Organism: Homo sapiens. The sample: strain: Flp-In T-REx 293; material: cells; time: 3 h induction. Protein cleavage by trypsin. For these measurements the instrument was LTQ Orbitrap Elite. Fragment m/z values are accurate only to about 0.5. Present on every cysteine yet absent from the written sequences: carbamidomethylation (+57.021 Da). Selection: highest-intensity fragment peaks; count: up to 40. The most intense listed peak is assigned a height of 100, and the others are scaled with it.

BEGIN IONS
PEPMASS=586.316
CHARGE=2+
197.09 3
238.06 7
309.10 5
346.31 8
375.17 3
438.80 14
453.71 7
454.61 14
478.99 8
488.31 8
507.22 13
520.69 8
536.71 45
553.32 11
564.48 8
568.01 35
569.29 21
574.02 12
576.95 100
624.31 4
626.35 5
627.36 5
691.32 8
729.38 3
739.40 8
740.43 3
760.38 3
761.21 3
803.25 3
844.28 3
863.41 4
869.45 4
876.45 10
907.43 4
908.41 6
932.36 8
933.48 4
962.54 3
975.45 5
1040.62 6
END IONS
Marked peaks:
576.95	p-H2O++
536.71	y10++
438.80	y8++
507.22	y5-H2O
876.45	y8
739.40	y7
488.31	y9++
238.06	y2
975.45	y9
309.10	y3
863.41	b8
624.31	y6
740.43	y7 13C
197.09	b2
Putative peptide: VPVHDVTDASK[Label:2H(4)] (prob. 0.99)
Modified residues: a SILAC label on K11; Chemical formula: C50H78[2H]4N14O18; Matched intensity: 53%; Backbone bonds with an ion: 7 of 10; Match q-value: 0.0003; Protein: Filamin-A (FLNA, P21333); Location: 1440-1450; Organism: Homo sapiens; Observed mass: 1170.617 Da; Residues whose order the peaks leave open: V6-D8, S10-K11